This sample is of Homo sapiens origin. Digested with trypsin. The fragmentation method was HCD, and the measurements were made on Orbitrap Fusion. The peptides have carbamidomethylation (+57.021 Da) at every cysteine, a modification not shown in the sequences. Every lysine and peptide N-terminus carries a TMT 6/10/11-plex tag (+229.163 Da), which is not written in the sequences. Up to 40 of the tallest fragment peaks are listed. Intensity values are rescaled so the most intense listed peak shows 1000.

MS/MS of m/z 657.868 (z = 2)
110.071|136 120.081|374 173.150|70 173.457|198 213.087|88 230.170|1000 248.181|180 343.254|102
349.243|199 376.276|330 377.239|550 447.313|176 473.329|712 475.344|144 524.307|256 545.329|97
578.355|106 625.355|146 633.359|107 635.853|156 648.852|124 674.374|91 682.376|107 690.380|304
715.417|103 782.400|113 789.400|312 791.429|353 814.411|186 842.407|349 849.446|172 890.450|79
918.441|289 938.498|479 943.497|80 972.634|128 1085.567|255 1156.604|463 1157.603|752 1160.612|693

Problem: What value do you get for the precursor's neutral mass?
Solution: Applying (m/z − 1.00728) × 2 yields 1313.721 Da.

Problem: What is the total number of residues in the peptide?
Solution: It contains 7 residues.

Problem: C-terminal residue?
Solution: Residue: lysine (K).

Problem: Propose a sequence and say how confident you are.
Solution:
- FFTGCPK (0.99)

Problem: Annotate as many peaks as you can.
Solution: imm F (120.081) | intact tag (230.170) | a1 (349.243) | y1 (376.276) | b1 (377.239) | y2 (473.329) | b2 (524.307) | b3 (625.355) | y3 (633.359) | b4 (682.376) | y4 (690.380) | y5 (791.429) | a5 (814.411) | b5 (842.407) | y6 (938.498)

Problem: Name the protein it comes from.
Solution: T-complex protein 1 subunit eta (CCT7, Q99832), residues 360 to 366.

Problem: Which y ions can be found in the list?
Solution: y1, y2, y3, y4, y5 and y6.